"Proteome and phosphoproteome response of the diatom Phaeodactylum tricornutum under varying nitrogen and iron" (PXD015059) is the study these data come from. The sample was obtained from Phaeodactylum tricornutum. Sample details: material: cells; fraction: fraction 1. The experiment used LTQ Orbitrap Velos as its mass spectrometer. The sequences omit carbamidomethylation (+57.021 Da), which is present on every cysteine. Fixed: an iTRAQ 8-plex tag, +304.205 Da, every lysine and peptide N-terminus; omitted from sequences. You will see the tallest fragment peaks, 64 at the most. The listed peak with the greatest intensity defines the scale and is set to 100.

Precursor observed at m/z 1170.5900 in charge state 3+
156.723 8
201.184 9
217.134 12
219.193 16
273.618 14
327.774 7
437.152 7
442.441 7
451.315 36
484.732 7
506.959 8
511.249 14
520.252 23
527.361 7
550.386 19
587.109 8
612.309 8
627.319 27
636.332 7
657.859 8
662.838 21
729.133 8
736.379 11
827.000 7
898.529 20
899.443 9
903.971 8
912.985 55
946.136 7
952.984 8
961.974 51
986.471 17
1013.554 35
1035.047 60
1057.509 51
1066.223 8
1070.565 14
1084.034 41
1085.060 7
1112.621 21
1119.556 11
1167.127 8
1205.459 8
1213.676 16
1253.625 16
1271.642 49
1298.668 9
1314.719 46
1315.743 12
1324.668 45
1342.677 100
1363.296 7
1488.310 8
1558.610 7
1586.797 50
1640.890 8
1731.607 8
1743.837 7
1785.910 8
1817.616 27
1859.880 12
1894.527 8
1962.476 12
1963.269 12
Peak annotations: -
Candidate sequences: no peptide assigned